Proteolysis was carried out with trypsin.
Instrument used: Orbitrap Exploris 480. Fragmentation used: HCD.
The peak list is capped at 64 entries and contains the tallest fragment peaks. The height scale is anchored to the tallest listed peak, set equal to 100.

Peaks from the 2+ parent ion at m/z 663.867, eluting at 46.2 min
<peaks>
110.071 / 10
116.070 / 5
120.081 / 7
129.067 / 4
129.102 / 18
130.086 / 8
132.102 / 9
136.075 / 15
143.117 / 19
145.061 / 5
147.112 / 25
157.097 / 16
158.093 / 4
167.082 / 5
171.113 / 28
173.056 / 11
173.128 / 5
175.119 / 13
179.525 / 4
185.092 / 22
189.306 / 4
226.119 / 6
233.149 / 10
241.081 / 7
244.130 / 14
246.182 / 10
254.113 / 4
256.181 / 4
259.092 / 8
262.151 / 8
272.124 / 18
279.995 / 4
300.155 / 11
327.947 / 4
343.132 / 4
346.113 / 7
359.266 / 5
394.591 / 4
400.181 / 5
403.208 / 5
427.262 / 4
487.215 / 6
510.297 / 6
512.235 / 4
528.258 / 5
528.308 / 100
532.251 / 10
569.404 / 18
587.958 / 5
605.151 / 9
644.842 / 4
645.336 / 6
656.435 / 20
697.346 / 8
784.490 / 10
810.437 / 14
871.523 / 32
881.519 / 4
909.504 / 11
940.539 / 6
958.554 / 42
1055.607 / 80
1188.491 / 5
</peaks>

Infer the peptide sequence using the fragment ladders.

The 2+ precursor at m/z 663.867 corresponds to a neutral mass of 1325.719 Da.

The y series goes from the C-terminus, and its starting value is water plus a proton (19.018):
y1 147.112: +128.094 = K
y2 246.182: +99.070 = V
y3 359.266: +113.084 = L/I
y5 569.404: +210.138 = possibly L/I + P
y6 656.435: +87.031 = S
y7 784.490: +128.055 = Q
y8 871.523: +87.033 = S
y9 958.554: +87.031 = S
y10 1055.607: +97.053 = P
From the final y ion to the full peptide (MH+): 271.12 = possibly D + R

b series, N-terminal residue first, counted from a proton (1.007):
b2 173.056: +172.049 = possibly D + G
b3 272.124: +99.068 = V

From these steps alone: <172.049>VPSSQS<210.138>LVK. Any L could be I.

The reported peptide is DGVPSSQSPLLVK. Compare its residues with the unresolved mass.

172.049 Da is DG, whose residues add up to 172.048.
210.138 Da is PL, whose residues add up to 210.137.
The whole peptide comes to 1325.719 Da, against 1325.719 measured.

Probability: 0.99
What each peak is: 129.102 -> y1-H2O | 130.086 -> y1-NH3 | 145.061 -> a2 | 147.112 -> y1 | 157.097 -> int(GV) | 167.082 -> int(PS-H2O) | 173.056 -> b2 | 185.092 -> int(PS) | 244.130 -> a3 | 246.182 -> y2 | 254.113 -> b3-H2O | 272.124 -> b3 | 359.266 -> y3 | 400.181 -> int(PSSQ) | 427.262 -> y8-H2O^2 | 487.215 -> int(PSSQS) | 528.308 -> y10^2 | 569.404 -> y5 | 656.435 -> y6 | 784.490 -> y7 | 871.523 -> y8 | 940.539 -> y9-H2O | 958.554 -> y9 | 1055.607 -> y10